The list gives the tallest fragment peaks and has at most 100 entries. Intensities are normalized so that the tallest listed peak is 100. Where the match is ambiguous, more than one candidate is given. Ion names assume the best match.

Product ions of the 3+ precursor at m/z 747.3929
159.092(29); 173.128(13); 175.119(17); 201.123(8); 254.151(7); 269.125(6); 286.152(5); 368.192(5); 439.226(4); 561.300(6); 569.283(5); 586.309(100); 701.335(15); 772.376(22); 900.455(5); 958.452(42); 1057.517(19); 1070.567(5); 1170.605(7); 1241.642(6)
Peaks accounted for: 175.119 [y1], 586.309 [y4], 701.335 [y5], 772.376 [y6], 958.452 [y7], 1057.517 [y8], 1170.605 [y9], 1241.642 [y10], 201.123 [b2], 561.300 [b6], 900.455 [b10], 1070.567 [b12], 286.152 [y2-NH3], 569.283 [y4-NH3], 254.151 [b3-H2O], 173.128 [a2], 269.125 [PNG internal], 368.192 [PNGV internal], 439.226 [PNGVA internal], 159.092 [immonium W]
Rank 1: VTAAAFAPNGVALVWADPWQR
Reliability: near certain
Close rivals: n/a
Modified residues: none; Molecular formula: C105H154N28O27; Mass error: +1.4 ppm; Matched intensity: 100%; Backbone bonds with an ion: 11 of 20; Measured neutral mass: 2239.157 Da

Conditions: Species: Microbacterium sp. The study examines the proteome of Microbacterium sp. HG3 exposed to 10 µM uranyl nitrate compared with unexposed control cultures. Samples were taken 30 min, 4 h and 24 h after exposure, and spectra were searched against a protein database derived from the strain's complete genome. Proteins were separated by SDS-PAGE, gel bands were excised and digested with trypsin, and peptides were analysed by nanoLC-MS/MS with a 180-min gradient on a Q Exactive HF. Enzymatic digestion was performed using trypsin. The instrument in this experiment was Q Exactive HF.